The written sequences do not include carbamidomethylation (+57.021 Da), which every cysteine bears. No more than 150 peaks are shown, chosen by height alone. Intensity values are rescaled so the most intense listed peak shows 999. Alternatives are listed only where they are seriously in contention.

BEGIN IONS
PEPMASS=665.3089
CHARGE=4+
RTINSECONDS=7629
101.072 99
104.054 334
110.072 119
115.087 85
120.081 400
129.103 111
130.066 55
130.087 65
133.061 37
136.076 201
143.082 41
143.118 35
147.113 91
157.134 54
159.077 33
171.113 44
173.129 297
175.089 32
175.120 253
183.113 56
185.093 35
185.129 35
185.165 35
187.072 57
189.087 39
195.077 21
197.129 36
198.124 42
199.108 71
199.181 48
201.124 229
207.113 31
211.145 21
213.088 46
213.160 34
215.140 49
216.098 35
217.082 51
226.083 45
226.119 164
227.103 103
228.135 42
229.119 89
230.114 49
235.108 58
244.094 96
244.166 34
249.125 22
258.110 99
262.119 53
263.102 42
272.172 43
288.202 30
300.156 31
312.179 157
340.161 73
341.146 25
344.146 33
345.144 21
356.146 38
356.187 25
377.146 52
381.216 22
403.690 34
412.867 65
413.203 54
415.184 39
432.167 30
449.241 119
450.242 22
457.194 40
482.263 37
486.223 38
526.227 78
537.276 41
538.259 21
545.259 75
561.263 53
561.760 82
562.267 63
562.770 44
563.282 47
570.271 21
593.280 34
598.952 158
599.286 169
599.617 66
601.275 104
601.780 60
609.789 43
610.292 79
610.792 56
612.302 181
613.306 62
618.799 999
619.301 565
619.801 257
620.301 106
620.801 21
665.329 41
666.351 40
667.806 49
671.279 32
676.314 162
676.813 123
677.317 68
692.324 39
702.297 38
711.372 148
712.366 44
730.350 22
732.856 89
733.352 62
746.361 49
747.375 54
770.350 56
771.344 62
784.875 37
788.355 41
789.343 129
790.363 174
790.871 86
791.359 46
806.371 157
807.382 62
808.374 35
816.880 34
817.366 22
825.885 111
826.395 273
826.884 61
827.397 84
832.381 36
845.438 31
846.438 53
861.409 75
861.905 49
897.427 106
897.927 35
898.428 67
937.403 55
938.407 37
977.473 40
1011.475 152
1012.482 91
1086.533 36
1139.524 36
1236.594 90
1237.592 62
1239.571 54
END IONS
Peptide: LSTQDFNMAADIDPQNADVYHHR
Probability correct: 99%
Mods: none; Elemental formula: C113H168N34O39S; Mass error: +5.1 ppm; Protein: Mitochondrial import receptor subunit TOM70 (TOMM70, O94826); Order not shown by the fragments: L1-S2, T3-D5
Fragment ions:
  618.799 y_10^2+
  619.301 y_10^2+ M+1
  120.081 Imm-F
  104.054 Imm-M
  173.129 a_2
  826.395 y_6
  619.801 y_10^2+ M+2
  175.120 y_1
  201.124 b_2
  136.076 Imm-Y
  612.302 y_4
  790.363 y_13^2+
  226.119 int. PQ
  676.314 y_11^2+
  312.179 y_2
  806.371 b_7
  1011.475 y_8
  711.372 y_5
  789.343 b_7-NH3
  676.813 y_11^2+ M+1
  110.072 Imm-H
  449.241 y_3
  825.885 y_14^2+
  620.301 y_10^2+ M+3
  897.427 y_7
  258.110 int. AAD
  101.072 Imm-Q
  244.094 int. QD
  1012.482 y_8 M+1
  1236.594 y_10
  229.119 int. DI
  732.856 y_12^2+
  790.871 y_13^2+ M+1
  115.087 int. AA-CO
  827.397 y_6 M+1
  561.760 y_9-NH3^2+
  610.292 y_10-NH3^2+
  526.227 int. PQNAD
  861.409 y_15^2+
  545.259 b_5
  340.161 int. PQN
  677.317 y_11^2+ M+2
  898.428 y_7 M+1
  412.867 y_10^3+
  562.267 y_9-NH3^2+ M+1
  613.306 y_4 M+1
  733.352 y_12^2+ M+1
  1237.592 y_10 M+1
  235.108 int. DF-CO
  187.072 int. AD
  183.113 b_2-H2O
  610.792 y_10-NH3^2+ M+1
  937.403 b_8
  413.203 y_10^3+ M+1
  561.263 y_9-H2O^2+
  262.119 int. FN
  377.146 int. DFN
  230.114 int. TQ
  861.905 y_15^2+ M+1
  667.806 y_11-NH3^2+
  213.088 int. DP
  562.770 y_9-NH3^2+ M+2
  609.789 y_10-H2O^2+
  263.102 int. DF
  198.124 int. PQ-CO
  788.355 b_7-H2O
  143.082 int. AA
  415.184 int. ADID
  189.087 int. ST
  692.324 b_6
  938.407 b_8 M+1
  1139.524 y_9
  185.093 int. DP-CO
  216.098 int. QD-CO
  816.880 y_14-H2O^2+
  344.146 int. DID
  159.077 int. AD-CO
  300.156 int. ADI
  341.146 int. DPQ
  356.187 y_5^2+
  450.242 y_3 M+1
  817.366 y_14-NH3^2+
  345.144 int. TQD
  570.271 y_9^2+

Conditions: The sample derives from Homo sapiens. Sample conditions: method: Q Exactive, LC-MS/MS. Peptide fragmentation: HCD.